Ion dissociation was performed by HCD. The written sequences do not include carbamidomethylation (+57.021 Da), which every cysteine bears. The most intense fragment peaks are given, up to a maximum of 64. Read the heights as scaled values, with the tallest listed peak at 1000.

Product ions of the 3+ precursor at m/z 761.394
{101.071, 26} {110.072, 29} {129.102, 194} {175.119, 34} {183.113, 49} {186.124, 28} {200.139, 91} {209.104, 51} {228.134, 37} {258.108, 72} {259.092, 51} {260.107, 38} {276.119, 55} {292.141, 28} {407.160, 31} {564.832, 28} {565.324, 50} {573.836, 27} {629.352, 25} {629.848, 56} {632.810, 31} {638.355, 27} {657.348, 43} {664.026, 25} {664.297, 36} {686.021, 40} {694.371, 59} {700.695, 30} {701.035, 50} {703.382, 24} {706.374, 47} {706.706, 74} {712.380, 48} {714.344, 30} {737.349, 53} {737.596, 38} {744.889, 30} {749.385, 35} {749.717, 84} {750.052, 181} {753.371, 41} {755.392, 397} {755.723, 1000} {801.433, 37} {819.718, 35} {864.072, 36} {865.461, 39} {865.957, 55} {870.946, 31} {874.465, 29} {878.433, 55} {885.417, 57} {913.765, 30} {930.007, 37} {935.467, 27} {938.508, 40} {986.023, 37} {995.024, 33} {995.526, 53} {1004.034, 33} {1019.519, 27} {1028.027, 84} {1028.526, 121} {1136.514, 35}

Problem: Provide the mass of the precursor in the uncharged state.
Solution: The calculation (m/z − 1.00728) × 3 returns 2281.160 Da.

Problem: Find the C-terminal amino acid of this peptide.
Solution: The residue is glutamate (E).

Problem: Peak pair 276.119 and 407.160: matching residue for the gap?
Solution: The interval measures 131.041 and matches methionine (M), residue mass 131.040.

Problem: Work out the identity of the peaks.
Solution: a(1) 101.071; GK internal 186.124; a(2) 200.139; b(2) 228.134; y(2)-H2O 258.108; y(2)-NH3 259.092; MQ internal 260.107; y(2) 276.119; y(3) 407.160; b(10)-H2O^2+ 564.832; b(10)-NH3^2+ 565.324; b(10)^2+ 573.836; b(11)-H2O^2+ 629.352; b(11)-NH3^2+ 629.848; y(10)^2+ 632.810; b(11)^2+ 638.355; y(5) 664.297; b(12)-NH3^2+ 694.371; y(11)^2+ 714.344; b(13)-NH3^2+ 744.889; p-H2O^3+ 755.392; p-NH3^3+ 755.723; b(14)-NH3^2+ 801.433; b(15)-H2O^2+ 865.461; b(15)-NH3^2+ 865.957; y(14)^2+ 870.946; b(15)^2+ 874.465; y(7) 878.433; b(16)-NH3^2+ 930.007; y(15)^2+ 935.467; b(16)^2+ 938.508; b(17)-H2O^2+ 995.024; b(17)-NH3^2+ 995.526; b(17)^2+ 1004.034; y(17)-NH3^2+ 1019.519; y(17)^2+ 1028.027; y(17)^2+ isotope 1028.526; y(9) 1136.514

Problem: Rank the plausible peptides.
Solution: QVGKEKGKYKEETIEKMQE
Confidence in the match: near certain, 99%

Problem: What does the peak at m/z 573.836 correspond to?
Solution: It is b(10)^2+ at m/z 573.836: the first 10 residues (QVGKEKGKYK), charge 2+.

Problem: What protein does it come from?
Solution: Large ribosomal subunit protein uL24 (RPL26, P61254), residues 127 to 145.

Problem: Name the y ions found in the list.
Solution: y2, y3, y5, y7, y9, y10, y11, y14, y15 and y17.

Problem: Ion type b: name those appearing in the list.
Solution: b2, b10, b11, b15, b16 and b17.